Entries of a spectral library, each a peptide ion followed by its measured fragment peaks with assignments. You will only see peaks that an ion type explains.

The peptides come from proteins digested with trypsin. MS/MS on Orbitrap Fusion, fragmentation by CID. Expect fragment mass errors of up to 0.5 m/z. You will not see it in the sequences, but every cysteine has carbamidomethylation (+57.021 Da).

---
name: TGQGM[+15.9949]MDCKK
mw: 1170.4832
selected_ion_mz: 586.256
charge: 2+
x: [577.43, 885.44, 536.22, 550.36, 435.17, 681.22, 737.15, 507.13, 287.22, 886.36, 1025.28, 532.16, 738.16, 551.51]
rel_int: [100, 46, 44, 30, 29, 27, 18, 15, 13, 12, 12, 11, 7, 5]
assignment: ["parent-H2O++", "y7+", "y9++", "y4+", "y3+", "y5+", "b7+", "y8++", "b3+", "y7+ 13C", "b9+", "y4-H2O+", "b7+ 13C", "y4+ 13C"]
Probability correct: 0.95

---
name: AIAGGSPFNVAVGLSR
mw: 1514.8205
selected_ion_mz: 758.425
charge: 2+
x: [1059.65, 666.56, 432.30, 1060.59, 602.44, 749.35, 1084.67, 457.28, 657.60, 531.42, 701.51, 630.87, 914.58, 439.21, 1146.59, 815.53, 915.54, 1203.66, 603.40, 1066.58, 530.50, 1254.71, 1260.65, 1147.67, 573.98, 1085.67, 985.54, 433.28, 262.15, 897.62, 1331.78, 702.51]
rel_int: [100, 76, 48, 46, 46, 35, 22, 20, 18, 17, 16, 15, 15, 15, 13, 12, 11, 11, 10, 9, 9, 8, 8, 8, 7, 7, 7, 7, 6, 6, 6, 6]
assignment: ["y10+", "y14++", "y4+", "y10+ 13C", "y6+", "parent-H2O++", "b12+", "b6+", "y14-H2O++", "y5+", "y7+", "y13++", "b10+", "b6-H2O+", "y11+", "y8+", "b10+ 13C", "y12+", "y6+ 13C", "b12-H2O+", "y10++", "b14+", "y13+", "y11+ 13C", "y11++", "b12+ 13C", "b11+", "y4+ 13C", "y2+", "b10-NH3+", "y14+", "y7+ 13C"]
Probability correct: 0.99

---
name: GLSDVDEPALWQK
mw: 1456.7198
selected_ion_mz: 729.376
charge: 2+
x: [986.54, 742.44, 461.25, 716.33, 720.44, 997.48, 987.47, 1183.59, 472.21, 871.46, 644.34, 574.31, 743.45, 698.38, 717.38, 998.48, 1085.47, 1184.61, 275.23, 587.27, 444.24, 462.25, 699.27, 872.37, 258.14]
rel_int: [100, 93, 74, 58, 57, 55, 55, 47, 39, 37, 36, 33, 30, 26, 24, 23, 22, 21, 19, 19, 18, 16, 15, 13, 12]
assignment: ["y8+", "y6+", "y3+", "b7+", "parent-H2O++", "b10+", "y8+ 13C", "b11+", "b5+", "y7+", "y11++", "y4+", "y6+ 13C", "b7-H2O+", "b7+ 13C", "b10+ 13C", "y9+", "b11+ 13C", "y2+", "b6+", "a5+ or y3-NH3+", "y3+ 13C", "b7-H2O+ 13C", "y7+ 13C", "b3+"]
Probability correct: 0.99

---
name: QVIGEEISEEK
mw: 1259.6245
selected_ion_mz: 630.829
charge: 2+
x: [622.11, 517.33, 920.48, 734.35, 492.24, 921.41, 1033.56, 605.35, 276.15, 985.52, 639.31, 735.25, 405.16, 968.42, 324.14, 228.06, 341.24, 510.32]
rel_int: [100, 21, 17, 15, 9, 8, 7, 5, 5, 3, 3, 3, 3, 2, 2, 2, 2, 2]
assignment: ["parent-H2O++", "y9++", "y8+", "y6+", "y4+", "y8+ 13C", "y9+", "y5+", "y2+", "b9+", "b6-NH3+", "y6+ 13C", "y3+", "b9-NH3+", "b3-NH3+", "b2+", "b3+", "b5-NH3+"]
Probability correct: 0.99

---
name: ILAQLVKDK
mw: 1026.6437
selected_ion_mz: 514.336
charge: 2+
x: [801.53, 505.51, 457.97, 802.55, 881.55, 401.42, 199.13, 602.46, 227.19, 489.28, 730.52, 882.50, 390.24, 426.33, 731.61, 262.09, 638.38, 783.52, 298.23, 603.53, 914.65, 713.50, 372.28, 766.46, 539.41, 471.34]
rel_int: [100, 44, 43, 38, 31, 28, 26, 24, 23, 23, 16, 14, 12, 10, 9, 9, 9, 9, 7, 7, 6, 6, 6, 5, 4, 4]
assignment: ["y7+", "parent-H2O++", "y8++", "y7+ 13C", "b8+", "y7++", "a2+", "y5+", "b2+", "y4+", "y6+", "b8+ 13C", "y3+", "b4+", "y6+ 13C", "y2+", "b6+", "y7-H2O+", "b3+", "y5+ 13C", "y8+", "y6-NH3+", "y3-H2O+", "b7+", "b5+", "y4-H2O+"]
Probability correct: 0.99